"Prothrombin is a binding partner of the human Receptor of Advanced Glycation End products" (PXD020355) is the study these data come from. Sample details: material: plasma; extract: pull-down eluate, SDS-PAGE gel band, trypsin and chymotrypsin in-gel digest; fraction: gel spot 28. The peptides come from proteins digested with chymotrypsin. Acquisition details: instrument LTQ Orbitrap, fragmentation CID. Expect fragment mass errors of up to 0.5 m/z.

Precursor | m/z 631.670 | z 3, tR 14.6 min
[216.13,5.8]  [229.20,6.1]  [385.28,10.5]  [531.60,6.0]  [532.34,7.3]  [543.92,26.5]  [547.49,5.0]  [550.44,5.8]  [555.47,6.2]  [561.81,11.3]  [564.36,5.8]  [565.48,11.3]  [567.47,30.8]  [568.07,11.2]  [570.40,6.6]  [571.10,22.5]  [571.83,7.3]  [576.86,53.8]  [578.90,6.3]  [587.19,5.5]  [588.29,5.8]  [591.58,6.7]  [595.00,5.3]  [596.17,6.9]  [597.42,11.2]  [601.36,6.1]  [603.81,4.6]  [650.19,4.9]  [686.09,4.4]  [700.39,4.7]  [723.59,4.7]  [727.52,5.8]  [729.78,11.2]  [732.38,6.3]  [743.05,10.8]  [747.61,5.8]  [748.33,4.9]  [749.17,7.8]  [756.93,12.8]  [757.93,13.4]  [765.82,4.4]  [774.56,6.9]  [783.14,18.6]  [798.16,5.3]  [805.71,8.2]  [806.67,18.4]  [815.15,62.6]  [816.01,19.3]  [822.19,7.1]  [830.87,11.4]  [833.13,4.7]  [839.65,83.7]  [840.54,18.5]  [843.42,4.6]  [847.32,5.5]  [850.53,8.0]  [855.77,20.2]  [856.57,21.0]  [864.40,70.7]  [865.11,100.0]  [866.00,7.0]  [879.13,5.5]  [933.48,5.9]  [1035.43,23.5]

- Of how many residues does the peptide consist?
  16 residues long.

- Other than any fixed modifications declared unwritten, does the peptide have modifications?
  No.

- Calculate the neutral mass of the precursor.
  (m/z − 1.00728) × 3 = 1891.988 Da.

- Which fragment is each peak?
  b2	216.13
b14+++	543.92
y5	564.36
b15+++	576.86
b10++	601.36
b12++	729.78
y12++	732.38
b13++	757.93
y13++	783.14
b14++	815.15
y14++	839.65
b15++	864.40

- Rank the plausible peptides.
  SKLTVDKSRWQQGNVF
Confidence: confident, 99%

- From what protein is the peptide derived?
  Immunoglobulin gamma-1 heavy chain (P0DOX5), residues 410 to 425 (shared; other genes: 2).